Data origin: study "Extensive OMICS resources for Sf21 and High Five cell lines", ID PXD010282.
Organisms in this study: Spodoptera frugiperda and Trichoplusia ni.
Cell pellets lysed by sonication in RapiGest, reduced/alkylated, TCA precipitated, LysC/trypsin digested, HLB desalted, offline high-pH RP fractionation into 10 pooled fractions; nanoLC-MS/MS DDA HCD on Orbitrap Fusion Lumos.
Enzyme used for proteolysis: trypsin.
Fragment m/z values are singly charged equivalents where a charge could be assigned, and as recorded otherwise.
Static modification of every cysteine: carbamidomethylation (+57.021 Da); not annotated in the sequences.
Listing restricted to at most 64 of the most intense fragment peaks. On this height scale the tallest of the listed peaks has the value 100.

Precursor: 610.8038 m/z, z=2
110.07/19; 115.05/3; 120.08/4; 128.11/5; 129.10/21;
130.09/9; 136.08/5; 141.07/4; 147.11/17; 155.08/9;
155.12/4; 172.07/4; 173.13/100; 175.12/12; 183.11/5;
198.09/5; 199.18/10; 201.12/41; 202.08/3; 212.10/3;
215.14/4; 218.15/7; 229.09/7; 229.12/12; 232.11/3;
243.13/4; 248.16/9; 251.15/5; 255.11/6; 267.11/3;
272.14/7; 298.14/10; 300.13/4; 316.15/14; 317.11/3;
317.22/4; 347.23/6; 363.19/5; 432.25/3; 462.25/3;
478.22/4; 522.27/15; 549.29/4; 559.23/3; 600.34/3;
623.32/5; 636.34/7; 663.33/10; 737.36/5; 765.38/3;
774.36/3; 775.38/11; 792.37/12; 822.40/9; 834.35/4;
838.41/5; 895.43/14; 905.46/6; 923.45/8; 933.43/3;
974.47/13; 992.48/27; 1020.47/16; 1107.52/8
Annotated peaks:
  147.11 y1
  248.16 y2
  347.23 y3
  462.25 y4
  549.29 y5
  663.33 y6
  792.37 y7
  905.46 y8
  1107.52 y10
  201.12 b2
  316.15 b3
  129.10 y1-H2O
  130.09 y1-NH3
  774.36 y7-H2O
  183.11 b2-H2O
  298.14 b3-H2O
  173.13 a2
  202.08 internal NS
  215.14 internal LE-CO
  229.12 internal DL
  243.13 internal LE
  317.11 internal NSD
Interpretation: LSDLENSDVTK
Probability correct: 0.99
Alternative assignments: none close
Monoisotopic mass: 1219.5932 Da
Mass error: -0.1 ppm
Explained intensity: 51%
Backbone bonds with an ion: 10 of 10
Observed mass: 1219.593 Da